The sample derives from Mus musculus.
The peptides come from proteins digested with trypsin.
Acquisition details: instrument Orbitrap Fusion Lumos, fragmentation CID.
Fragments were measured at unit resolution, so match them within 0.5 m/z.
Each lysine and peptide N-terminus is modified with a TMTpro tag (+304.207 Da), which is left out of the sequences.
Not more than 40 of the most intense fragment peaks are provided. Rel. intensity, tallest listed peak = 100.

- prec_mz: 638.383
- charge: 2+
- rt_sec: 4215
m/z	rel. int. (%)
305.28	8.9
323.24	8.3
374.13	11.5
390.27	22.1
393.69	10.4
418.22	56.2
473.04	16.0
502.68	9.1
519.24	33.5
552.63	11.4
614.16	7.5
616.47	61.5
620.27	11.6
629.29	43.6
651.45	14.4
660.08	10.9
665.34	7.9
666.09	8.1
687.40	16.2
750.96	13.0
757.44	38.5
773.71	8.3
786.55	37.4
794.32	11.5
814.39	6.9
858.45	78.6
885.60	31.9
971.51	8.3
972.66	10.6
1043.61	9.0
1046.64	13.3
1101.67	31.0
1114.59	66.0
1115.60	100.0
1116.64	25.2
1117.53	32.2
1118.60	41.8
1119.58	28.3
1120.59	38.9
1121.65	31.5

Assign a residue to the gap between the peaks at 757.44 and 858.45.
Measured gap 101.01 versus residue mass 101.05: a match to threonine (T).

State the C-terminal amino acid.
Arginine, R.

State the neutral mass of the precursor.
(m/z − 1.00728) × 2 = 1274.751 Da.

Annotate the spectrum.
374.13 = y_3-NH3; 390.27 = a_1; 418.22 = b_1; 519.24 = b_2; 616.47 = b_3; 629.29 = p-H2O 2+; 687.40 = b_4; 757.44 = y_7; 786.55 = b_5; 858.45 = y_8; 885.60 = b_6; 972.66 = b_7; 1101.67 = b_8

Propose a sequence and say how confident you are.
- ITPAVVSER [confident]

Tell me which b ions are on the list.
b1, b2, b3, b4, b5, b6, b7 and b8.

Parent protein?
Small ribosomal subunit protein eS25 (Rps25, P62852), residues 68 to 76.

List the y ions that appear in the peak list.
y7 and y8.